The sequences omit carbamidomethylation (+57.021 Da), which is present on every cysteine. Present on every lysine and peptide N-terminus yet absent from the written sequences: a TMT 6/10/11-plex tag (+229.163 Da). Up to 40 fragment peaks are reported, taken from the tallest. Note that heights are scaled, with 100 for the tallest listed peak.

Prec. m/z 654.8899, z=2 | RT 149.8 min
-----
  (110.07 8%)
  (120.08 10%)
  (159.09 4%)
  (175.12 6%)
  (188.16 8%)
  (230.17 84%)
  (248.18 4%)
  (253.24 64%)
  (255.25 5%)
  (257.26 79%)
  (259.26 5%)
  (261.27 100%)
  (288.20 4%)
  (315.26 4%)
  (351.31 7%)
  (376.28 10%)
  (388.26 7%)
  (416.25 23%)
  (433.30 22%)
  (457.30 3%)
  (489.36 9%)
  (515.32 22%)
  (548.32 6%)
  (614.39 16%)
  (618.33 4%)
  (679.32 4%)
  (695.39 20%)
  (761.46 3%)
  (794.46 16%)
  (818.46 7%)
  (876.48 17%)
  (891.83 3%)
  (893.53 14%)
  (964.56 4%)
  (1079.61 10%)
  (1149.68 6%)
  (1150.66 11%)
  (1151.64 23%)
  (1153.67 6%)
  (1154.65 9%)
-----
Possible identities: {"WVVFDGK": 0.99}
Modifications: only the fixed ones
Calculated mass: 1307.7644 Da
Mass error: +0.7 ppm
Intensity explained: 41%
Bond coverage: 6 of 6
Protein match: Arf-GAP with Rho-GAP domain, ANK repeat and PH domain-containing protein 2 (MGAL_10B001429, A0A8B6EBX3)
Position in protein: 594-600
Order not fixed by the main ion series: none
What each peak is: y1 = 376.28, y2 = 433.30, y3 = 548.32, y4 = 695.39, y5 = 794.46, y6 = 893.53, b1 = 416.25, b2 = 515.32, b3 = 614.39, b4 = 761.46, b5 = 876.48, a1 = 388.26, immonium F = 120.08, immonium W = 159.09, whole tag = 230.17

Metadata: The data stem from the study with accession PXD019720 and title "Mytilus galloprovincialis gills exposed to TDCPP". The biological source of the sample is Mytilus galloprovincialis. Experimental condition: run type: fraction series; material: gills; mixed conditions: control, solvent control (acetone) and TDCPP 10 µg/L at 7 and 28 days; extract: high pH reversed-phase peptide fraction; fraction: fraction 7. Enzymatic digestion was performed using trypsin. Analysis was carried out on LTQ Orbitrap Elite.